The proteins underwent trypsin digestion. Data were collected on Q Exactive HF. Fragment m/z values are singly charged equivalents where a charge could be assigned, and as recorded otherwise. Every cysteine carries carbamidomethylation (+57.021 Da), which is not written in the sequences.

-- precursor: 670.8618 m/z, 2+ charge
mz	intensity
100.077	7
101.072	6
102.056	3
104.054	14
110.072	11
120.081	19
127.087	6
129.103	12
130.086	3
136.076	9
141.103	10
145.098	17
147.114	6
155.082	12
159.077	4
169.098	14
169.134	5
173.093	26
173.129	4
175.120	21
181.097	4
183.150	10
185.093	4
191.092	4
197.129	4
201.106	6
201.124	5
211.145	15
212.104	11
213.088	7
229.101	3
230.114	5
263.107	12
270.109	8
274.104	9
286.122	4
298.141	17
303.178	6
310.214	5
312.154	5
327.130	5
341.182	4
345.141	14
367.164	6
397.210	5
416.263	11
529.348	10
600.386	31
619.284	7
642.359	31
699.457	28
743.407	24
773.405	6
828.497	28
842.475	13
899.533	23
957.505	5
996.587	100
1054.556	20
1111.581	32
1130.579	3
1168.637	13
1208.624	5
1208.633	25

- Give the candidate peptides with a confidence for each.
  ATGDPAEVALIQR
P(correct): 0.99

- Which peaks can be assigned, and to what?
  175.12 -> y1, 303.18 -> y2, 416.26 -> y3, 529.35 -> y4, 600.39 -> y5, 699.46 -> y6, 828.50 -> y7, 899.53 -> y8, 996.59 -> y9, 1168.64 -> y11, 173.09 -> b2, 230.11 -> b3, 345.14 -> b4, 155.08 -> b2-H2O, 212.10 -> b3-H2O, 327.13 -> b4-H2O, 145.10 -> a2, 141.10 -> internal PA-CO, 159.08 -> internal TG, 169.10 -> internal PA, 185.09 -> internal DP-CO, 213.09 -> internal DP, 270.11 -> internal GDP, 274.10 -> internal TGD, 298.14 -> internal PAE, 397.21 -> internal PAEV, 101.07 -> Q immonium, 102.06 -> E immonium

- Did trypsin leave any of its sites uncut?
  Zero missed sites.